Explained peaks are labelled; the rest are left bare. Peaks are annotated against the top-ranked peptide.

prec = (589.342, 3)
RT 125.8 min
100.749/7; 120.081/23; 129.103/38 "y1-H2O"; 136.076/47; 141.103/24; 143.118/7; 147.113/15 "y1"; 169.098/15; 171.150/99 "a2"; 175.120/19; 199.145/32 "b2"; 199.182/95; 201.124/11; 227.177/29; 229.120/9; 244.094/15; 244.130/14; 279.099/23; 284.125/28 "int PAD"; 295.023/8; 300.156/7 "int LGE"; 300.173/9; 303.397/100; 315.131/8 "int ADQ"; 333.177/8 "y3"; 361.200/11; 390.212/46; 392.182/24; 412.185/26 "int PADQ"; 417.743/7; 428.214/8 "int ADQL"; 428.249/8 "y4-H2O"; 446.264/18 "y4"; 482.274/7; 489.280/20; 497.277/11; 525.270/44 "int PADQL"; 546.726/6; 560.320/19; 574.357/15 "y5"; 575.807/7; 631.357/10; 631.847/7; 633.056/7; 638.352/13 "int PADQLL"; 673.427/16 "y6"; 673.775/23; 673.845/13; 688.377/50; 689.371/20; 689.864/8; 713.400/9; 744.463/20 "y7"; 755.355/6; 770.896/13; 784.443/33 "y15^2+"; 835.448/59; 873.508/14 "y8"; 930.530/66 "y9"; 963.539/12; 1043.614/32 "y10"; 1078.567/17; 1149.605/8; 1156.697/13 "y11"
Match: VVPADQLLGEAVKLGEK (0.99)
Chemical formula: C79H136N20O25; Theoretical neutral mass: 1764.9985 Da; Intensity explained: 39%; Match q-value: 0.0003; Protein match: Probable enoyl-CoA hydratase, mitochondrial (Echs1, Q7JR58); Species: Drosophila melanogaster
Probable co-eluting peptide: LLYDLADKFGAAVGASR, 3+, precursor 589.66. Ions: 175.120: y1, 227.177: b2, 390.212: y4, 489.280: y5, 560.320: y6, 631.357: y7, 688.377: y8, 835.448: y9, 963.539: y10, 1078.567: y11, 1149.605: y12

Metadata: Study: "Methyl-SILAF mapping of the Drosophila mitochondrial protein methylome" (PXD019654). The sample derives from Drosophila melanogaster. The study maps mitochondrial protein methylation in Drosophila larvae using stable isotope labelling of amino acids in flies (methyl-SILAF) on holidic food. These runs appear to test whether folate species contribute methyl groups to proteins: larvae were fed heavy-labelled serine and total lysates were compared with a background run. The digestion used trypsin. Fragmentation | HCD.